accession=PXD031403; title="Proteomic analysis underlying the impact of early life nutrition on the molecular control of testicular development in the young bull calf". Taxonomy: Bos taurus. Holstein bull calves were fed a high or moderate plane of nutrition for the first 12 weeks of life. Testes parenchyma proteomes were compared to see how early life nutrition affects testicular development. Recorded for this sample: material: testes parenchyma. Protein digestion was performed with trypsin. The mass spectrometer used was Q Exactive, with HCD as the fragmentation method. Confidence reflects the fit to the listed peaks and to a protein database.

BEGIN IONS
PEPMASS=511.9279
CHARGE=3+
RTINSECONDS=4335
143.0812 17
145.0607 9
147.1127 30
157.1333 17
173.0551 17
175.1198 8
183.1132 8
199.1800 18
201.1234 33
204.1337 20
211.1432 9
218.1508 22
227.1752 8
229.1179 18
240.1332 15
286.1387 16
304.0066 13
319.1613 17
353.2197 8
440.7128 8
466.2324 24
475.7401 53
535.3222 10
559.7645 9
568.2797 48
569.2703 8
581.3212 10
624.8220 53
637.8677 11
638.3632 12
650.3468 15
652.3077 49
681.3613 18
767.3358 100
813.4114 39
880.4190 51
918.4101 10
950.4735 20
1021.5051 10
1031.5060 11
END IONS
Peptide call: GDLLNAHYDGFLAK
Confidence in the match: very strong, 99%
Molecular formula: C70H104N18O21 | Precursor mass error: -0.3 ppm | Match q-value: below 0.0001 | Protein's organism: Bos taurus | Stretches of unproven order: G1-D2, G10-L12
What each peak is:
* 145.0607 = a2
* 147.1127 = y1
* 173.0551 = b2
* 199.1800 = internal LL-CO
* 201.1234 = y2-NH3
* 218.1508 = y2
* 227.1752 = internal LL
* 229.1179 = internal DL
* 286.1387 = b3
* 475.7401 = y8^2
* 535.3222 = y5
* 559.7645 = y10-NH3^2
* 568.2797 = y10^2
* 624.8220 = y11^2
* 650.3468 = y6
* 681.3613 = y12^2
* 813.4114 = y7
* 950.4735 = y8
* 1021.5051 = y9
Likely also present: AAIDWFDGK (2+), giving b2 143.0812, y2 204.1337, y3 319.1613, y5 652.3077, y6 767.3358, y7 880.4190